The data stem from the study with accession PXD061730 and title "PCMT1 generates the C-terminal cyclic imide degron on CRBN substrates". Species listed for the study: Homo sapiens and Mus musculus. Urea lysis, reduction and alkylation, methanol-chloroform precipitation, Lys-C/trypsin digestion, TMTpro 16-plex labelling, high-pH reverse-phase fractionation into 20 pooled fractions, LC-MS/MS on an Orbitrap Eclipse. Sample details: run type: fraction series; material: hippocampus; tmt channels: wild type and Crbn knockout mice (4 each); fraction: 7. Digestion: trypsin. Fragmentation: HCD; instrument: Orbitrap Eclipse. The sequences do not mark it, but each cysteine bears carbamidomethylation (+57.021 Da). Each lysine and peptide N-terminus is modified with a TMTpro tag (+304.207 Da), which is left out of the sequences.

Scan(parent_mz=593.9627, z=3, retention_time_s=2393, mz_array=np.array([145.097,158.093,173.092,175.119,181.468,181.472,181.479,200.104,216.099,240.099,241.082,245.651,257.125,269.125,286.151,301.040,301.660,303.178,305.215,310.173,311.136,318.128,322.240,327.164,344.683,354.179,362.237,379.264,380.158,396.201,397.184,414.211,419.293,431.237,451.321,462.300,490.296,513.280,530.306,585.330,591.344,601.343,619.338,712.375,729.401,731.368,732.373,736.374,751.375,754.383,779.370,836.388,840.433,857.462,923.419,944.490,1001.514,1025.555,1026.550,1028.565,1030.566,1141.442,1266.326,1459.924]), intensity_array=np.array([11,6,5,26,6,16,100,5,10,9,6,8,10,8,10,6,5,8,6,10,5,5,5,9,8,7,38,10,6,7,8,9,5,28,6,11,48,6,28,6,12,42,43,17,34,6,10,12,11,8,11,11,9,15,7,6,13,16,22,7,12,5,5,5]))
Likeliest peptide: GQECGSQQAVQQR
Reliability: very strong
Elemental formula: C64[13C]7H119N23[15N]2O26S
Calculated monoisotopic mass: 1778.8654 Da
Precursor mass error: +0.5 ppm
Intensity explained: 55%
Cleavages seen: 12 of 12
From protein: Paladin (Pald1, P70261)
Organism: Mus musculus
Neutral mass: 1778.866 Da
Order not fixed by the main ion series: none
Fragment matches:
175.119,y1
303.178,y2
431.237,y3
530.306,y4
601.343,y5
729.401,y6
857.462,y7
944.490,y8
1001.514,y9
362.237,b1
490.296,b2
619.338,b3
779.370,b4
836.388,b5
923.419,b6
158.093,y1-NH3
286.151,y2-NH3
414.211,y3-NH3
513.280,y4-NH3
712.375,y6-NH3
840.433,y7-NH3
462.300,a2
591.344,a3
751.375,a4
200.104,internal QA
216.099,internal SQ
257.125,internal QQ
305.215,cleaved tag